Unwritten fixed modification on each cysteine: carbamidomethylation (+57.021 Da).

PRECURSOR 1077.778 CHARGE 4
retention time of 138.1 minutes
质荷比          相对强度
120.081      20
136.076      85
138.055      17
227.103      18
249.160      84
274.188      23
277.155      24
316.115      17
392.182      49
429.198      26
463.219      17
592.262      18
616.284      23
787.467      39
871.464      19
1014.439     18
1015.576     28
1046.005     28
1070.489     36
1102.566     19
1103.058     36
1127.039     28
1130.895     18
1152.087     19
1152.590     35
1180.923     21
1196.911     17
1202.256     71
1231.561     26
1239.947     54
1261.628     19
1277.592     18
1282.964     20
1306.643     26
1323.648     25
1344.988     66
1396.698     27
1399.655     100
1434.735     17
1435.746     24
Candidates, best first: {"LYDAELSQMQTHVSDTSVVLSM(ox)DNNRNLDLDSIIAEVR": 0.90}
Molecular formula: C180H295N51O67S2
Calculated mass: 4307.0686 Da
Explained intensity: 42%
Cleavages seen: 11 of 37
Protein match: Keratin, type II cytoskeletal 4 (KRT4, P19013)
Residues: 275-312
Species: Homo sapiens
Observed mass: 4307.083 Da
Marked peaks:
136.076	Y immonium
249.160	a2
274.188	y2
277.155	b2
316.115	internal DAE
392.182	b3
429.198	internal DAEL
463.219	b4
592.262	b5
787.467	y7
871.464	y15(2+)
1015.576	y9
1046.005	y18(2+)
1152.087	y20(2+)
1152.590	y20(2+) 13C
1396.698	y25(2+)

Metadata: Taxonomy: Homo sapiens. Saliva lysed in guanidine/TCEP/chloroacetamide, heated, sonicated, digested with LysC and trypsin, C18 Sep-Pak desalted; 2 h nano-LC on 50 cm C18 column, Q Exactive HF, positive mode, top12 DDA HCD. Experimental condition: material: stimulated saliva; extract: LysC and trypsin digest; method: nano-LC C18 reversed phase, Q Exactive HF, top12 DDA HCD. Fragmentation used: HCD.